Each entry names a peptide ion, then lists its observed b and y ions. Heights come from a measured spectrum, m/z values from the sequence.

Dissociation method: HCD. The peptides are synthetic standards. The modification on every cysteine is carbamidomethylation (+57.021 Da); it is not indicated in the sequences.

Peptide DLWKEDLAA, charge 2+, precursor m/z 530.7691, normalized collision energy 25
161.092(39) y_2
229.118(25) b_2
394.185(4) b_6^2+
415.198(6) b_3
416.714(5) y_7^2+
450.727(11) b_7^2+
473.256(1) y_8^2+
486.245(23) b_8^2+
646.341(19) y_6
672.335(19) b_5
787.362(36) b_6
832.420(62) y_7
900.446(100) b_7
971.483(22) b_8

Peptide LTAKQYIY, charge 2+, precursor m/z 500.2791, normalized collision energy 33
182.081(100) y_1
215.139(24) b_2
286.176(1) b_3
295.165(12) y_2
353.200(3) b_6^2+
414.271(11) b_4
458.229(1) y_3
542.330(32) b_5
586.287(2) y_4
705.393(90) b_6
714.382(4) y_5
785.419(10) y_6
818.477(12) b_7
886.467(5) y_7

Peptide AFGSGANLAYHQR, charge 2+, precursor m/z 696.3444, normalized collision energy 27
175.119(13) y_1
219.113(23) b_2
276.134(9) b_3
303.178(23) y_2
363.166(8) b_4
420.188(6) b_5
440.236(36) y_3
451.236(2) y_7^2+
486.754(3) y_8^2+
491.225(6) b_6
515.265(14) y_9^2+
558.781(31) y_10^2+
587.292(100) y_11^2+
603.300(51) y_4
605.268(7) b_7
660.826(51) y_12^2+
674.337(72) y_5
718.352(13) b_8
787.421(32) y_6
789.389(6) b_9
901.464(51) y_7
952.452(5) b_10
972.501(19) y_8
1029.522(39) y_9
1089.511(9) b_11
1116.554(14) y_10
1173.576(60) y_11
1217.570(6) b_12

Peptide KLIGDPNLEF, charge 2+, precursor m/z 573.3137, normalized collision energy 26
166.086(78) y_1
242.186(6) b_2
295.129(13) y_2
355.270(21) b_3
369.711(9) b_7^2+
408.213(2) y_3
426.253(17) b_8^2+
490.774(9) b_9^2+
527.319(41) b_5
619.309(14) y_5
624.372(3) b_6
738.414(98) b_7
791.357(2) y_7
851.499(100) b_8
904.441(3) y_8
980.541(92) b_9

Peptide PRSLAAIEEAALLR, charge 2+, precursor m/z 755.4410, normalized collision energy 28
175.119(100) y_1
254.161(68) b_2
288.203(12) y_2
341.193(13) b_3
401.287(9) y_3
472.324(7) y_4
484.264(18) b_9^2+
519.783(24) b_10^2+
525.314(9) b_5
543.361(64) y_5
555.301(30) b_11^2+
611.843(8) b_12^2+
672.404(41) y_6
706.915(16) y_13^2+
709.436(13) b_7
801.446(19) y_7
838.478(38) b_8
914.531(14) y_8
967.521(59) b_9
985.568(34) y_9
1056.605(25) y_10
1109.595(28) b_11
1169.689(21) y_11
1222.679(21) b_12
1256.721(76) y_12
1335.763(45) b_13

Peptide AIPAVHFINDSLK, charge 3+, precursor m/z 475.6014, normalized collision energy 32
147.113(38) y_1
185.128(37) b_2
260.197(10) y_2
347.229(26) y_3
418.729(4) y_7^2+
462.256(10) y_4
487.259(78) y_8^2+
536.793(26) y_9^2+
572.311(35) y_10^2+
576.299(53) y_5
620.838(100) y_11^2+
689.383(46) y_6
836.451(71) y_7
973.510(51) y_8
1072.579(11) y_9
1143.616(4) y_10

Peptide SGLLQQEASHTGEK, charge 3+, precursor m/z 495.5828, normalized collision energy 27
145.061(9) b_2
147.113(5) y_1
258.145(54) b_3
286.145(3) y_5^2+
329.661(2) y_6^2+
333.177(4) y_3
365.180(5) y_7^2+
371.229(9) b_4
429.701(3) y_8^2+
434.225(8) y_4
493.731(16) y_9^2+
557.760(51) y_10^2+
571.283(5) y_5
605.297(6) b_12^2+
614.302(100) y_11^2+
658.315(13) y_6
670.844(19) y_12^2+
699.355(17) y_13^2+
729.353(15) y_7
858.395(16) y_8
986.454(22) y_9
1114.512(1) y_10

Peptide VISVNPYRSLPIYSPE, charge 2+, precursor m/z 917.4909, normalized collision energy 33
148.060(4) y_1
213.160(8) b_2
245.113(100) y_2
300.192(6) b_3
332.145(19) y_3
495.209(1) y_4
513.303(1) b_5
613.848(2) b_11^2+
705.345(5) y_6
929.520(2) b_8
1016.552(4) b_9
1129.636(15) b_10
1321.679(9) y_11
1339.773(10) b_12
1435.722(5) y_12
1502.837(7) b_13
1589.869(10) b_14
1621.822(2) y_14